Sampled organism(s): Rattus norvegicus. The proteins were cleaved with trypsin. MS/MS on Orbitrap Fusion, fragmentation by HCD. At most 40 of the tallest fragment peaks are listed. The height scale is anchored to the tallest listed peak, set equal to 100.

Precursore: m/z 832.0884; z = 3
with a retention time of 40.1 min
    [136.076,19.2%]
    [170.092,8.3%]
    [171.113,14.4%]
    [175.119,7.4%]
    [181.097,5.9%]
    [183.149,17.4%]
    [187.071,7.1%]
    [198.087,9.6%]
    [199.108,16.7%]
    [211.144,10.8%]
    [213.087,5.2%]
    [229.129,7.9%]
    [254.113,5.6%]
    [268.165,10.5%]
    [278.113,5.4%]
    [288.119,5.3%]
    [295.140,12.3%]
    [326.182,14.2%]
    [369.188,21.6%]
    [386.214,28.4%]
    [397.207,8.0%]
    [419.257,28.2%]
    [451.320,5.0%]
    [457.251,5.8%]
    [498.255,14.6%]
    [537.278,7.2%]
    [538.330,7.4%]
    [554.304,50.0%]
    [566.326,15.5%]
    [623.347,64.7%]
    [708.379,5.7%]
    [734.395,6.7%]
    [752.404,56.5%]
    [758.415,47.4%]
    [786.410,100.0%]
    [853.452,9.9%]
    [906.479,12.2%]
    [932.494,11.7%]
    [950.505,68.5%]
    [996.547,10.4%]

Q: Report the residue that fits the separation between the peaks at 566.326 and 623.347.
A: The difference is 57.021, which corresponds to glycine (G), residue mass 57.021.

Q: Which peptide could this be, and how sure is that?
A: (+304.21)-NFGYPLGEM(+15.99)SQPTPTPAPGGR - fairly high

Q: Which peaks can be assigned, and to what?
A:
ion	m/z
y1	175.119
y4	386.214
y5	457.251
y5^2+	229.129
y6	554.304
y8	752.404
y9	853.452
y10	950.505
b1	419.257
b2	566.326
b3	623.347
b4	786.410
b6	996.547
y4-NH3	369.188
y6-NH3	537.278
y8-H2O	734.395
y10-H2O	932.494
a2	538.330
a4	758.415
int LG	171.113
int PT-H2O	181.097
int PL-CO	183.149
int GE	187.071
int PT	199.108
int PL	211.144
int PLG	268.165
int PLGE	397.207
immonium Y	136.076

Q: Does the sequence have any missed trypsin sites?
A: No site was missed.

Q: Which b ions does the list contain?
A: b1, b2, b3, b4 and b6.

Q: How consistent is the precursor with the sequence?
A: That is an error of +6.0 ppm, since the calculated m/z is 832.0834.